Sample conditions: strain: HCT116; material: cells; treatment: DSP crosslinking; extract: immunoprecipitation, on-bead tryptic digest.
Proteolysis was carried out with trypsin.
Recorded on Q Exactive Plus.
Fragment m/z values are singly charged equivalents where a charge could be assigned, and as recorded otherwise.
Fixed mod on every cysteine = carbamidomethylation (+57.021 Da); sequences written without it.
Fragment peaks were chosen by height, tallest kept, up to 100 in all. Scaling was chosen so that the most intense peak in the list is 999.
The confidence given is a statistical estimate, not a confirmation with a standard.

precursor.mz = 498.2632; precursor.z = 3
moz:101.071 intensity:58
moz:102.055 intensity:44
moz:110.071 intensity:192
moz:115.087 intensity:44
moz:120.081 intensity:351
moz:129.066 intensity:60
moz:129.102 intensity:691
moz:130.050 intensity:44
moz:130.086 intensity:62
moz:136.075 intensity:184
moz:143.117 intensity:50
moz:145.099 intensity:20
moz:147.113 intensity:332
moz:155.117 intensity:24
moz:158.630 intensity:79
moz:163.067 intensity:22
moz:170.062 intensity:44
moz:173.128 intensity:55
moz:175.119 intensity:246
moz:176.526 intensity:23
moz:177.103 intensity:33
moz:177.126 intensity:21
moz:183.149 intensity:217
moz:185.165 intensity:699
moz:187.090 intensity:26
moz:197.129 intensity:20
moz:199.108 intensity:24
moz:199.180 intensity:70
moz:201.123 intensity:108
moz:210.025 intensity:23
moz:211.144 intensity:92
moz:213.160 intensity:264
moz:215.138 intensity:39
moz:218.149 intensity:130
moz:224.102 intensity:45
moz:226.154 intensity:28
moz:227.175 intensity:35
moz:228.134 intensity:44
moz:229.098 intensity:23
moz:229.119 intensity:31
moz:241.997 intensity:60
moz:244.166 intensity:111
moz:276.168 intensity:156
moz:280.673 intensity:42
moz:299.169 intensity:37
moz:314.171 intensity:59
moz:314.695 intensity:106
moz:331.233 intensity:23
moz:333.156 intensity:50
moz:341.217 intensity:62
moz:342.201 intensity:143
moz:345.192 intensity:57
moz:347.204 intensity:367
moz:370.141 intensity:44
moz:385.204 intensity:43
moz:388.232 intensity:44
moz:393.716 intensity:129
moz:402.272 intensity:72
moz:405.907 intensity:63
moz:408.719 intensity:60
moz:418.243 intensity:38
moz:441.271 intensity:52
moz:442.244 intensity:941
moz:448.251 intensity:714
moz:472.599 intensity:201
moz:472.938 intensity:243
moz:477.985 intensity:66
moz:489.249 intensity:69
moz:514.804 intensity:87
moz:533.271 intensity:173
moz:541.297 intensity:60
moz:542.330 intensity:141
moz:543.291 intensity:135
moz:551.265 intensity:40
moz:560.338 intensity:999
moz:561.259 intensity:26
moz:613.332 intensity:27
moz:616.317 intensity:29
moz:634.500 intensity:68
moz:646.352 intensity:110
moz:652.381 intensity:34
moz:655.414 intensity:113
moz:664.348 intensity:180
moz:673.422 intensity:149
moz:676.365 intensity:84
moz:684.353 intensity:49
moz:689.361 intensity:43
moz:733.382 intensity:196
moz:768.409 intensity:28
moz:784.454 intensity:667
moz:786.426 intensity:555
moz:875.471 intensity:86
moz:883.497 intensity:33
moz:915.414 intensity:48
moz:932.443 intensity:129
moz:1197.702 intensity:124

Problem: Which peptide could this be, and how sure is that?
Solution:
1. FKAADLNGDLTATR 0.99

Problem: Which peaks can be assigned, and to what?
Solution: immonium F 120.081; y1 175.119; b2 276.168; b3 347.204; b4 418.243; y4 448.251; b5 533.271; b6 646.352; y13-H2O++ 664.348; y6 676.365; y7 733.382; b9-NH3 915.414; b9 932.443

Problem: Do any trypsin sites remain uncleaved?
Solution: 1 found, after K2.

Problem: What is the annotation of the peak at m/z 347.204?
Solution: The peak at m/z 347.204 comes from b3, that is, the first 3 residues (FKA), charge 1+.

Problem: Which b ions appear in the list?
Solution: b2, b3, b4, b5, b6 and b9.

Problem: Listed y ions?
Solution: y1, y4, y6 and y7.